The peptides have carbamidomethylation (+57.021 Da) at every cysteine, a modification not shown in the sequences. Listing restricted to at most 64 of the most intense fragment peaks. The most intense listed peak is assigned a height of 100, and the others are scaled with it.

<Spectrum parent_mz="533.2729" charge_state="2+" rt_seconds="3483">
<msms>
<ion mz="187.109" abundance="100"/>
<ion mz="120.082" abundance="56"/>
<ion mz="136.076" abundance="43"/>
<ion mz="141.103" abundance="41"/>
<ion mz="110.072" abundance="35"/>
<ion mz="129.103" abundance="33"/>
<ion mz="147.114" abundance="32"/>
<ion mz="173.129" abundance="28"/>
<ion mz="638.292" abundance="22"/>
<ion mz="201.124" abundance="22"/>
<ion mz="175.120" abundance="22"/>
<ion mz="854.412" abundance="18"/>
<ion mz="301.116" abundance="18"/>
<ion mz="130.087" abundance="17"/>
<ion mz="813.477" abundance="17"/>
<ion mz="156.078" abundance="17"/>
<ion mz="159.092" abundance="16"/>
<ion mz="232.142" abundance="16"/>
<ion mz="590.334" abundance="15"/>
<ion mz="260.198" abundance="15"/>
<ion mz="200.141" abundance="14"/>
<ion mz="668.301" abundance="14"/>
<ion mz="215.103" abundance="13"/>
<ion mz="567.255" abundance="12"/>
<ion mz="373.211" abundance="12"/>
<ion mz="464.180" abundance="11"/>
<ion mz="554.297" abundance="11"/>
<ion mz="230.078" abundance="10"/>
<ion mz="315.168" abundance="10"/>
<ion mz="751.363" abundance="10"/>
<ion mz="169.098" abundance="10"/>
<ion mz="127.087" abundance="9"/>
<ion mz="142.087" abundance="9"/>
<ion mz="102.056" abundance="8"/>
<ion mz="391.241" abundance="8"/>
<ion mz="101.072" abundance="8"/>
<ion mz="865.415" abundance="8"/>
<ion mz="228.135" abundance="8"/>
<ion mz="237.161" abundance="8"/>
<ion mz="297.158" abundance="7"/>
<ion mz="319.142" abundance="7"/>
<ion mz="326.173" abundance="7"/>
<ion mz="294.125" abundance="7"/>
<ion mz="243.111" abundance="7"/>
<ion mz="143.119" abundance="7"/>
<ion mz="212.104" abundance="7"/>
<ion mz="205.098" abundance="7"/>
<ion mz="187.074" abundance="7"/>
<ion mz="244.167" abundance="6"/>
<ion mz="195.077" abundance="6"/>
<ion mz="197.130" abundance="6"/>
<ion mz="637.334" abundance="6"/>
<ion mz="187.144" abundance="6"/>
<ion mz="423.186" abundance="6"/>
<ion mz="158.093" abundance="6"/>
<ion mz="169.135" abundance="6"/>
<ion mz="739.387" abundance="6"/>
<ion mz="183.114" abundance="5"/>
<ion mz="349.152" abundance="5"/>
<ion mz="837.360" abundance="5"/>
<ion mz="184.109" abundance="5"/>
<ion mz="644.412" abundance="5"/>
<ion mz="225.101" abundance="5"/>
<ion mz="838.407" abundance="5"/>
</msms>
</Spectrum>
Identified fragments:
mz,ion
136.076,imm Y
158.093,y1-NH3
173.129,a2
175.120,y1
183.114,b2-H2O
201.124,b2
232.142,y2
297.158,b3-H2O
315.168,b3
567.255,y5
638.292,y6
865.415,y8
Peptide call: SLNIAGYDGR (prob. 99%)
Modifications: none | Monoisotopic mass: 1064.5251 Da | Mass error: +5.8 ppm | Matched intensity: 22% | Bonds covered: 6 of 9 | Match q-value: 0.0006 | Protein match: Meiotic recombination directing protein (MSC7, A0A1D8PHY1) | Position in protein: 589-598 | Organism: Candida albicans | Neutral mass: 1064.531 Da

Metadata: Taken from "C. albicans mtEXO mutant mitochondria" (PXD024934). The specimen is from Candida albicans. Enzyme used for proteolysis: trypsin. Fragmentation by HCD; spectra measured on LTQ Orbitrap Elite.